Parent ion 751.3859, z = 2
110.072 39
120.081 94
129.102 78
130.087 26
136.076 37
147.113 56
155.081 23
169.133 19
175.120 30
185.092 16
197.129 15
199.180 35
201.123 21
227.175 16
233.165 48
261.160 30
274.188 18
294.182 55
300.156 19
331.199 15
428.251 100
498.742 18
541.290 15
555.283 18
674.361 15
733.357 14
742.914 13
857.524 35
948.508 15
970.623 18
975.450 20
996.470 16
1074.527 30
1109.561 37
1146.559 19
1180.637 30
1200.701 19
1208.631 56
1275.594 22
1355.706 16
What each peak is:
147.11  y1
331.20  y3
428.25  y4
155.08  b2
975.45  b10
1074.53  b11
129.10  y1-H2O
130.09  y1-NH3
294.18  VPP internal
120.08  immonium F
Sequence: PGPGPSTFSFVPPSK [75%]; else anything else [25%]

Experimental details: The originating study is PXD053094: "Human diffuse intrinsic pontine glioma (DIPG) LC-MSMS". Source species: Homo sapiens. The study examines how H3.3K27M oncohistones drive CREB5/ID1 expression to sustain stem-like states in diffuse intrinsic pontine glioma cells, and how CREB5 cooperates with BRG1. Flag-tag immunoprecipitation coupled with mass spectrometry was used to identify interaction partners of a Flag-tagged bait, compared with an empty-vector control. The peptides result from digestion with trypsin. The mass spectrometer used was Q Exactive HF, with HCD as the fragmentation method.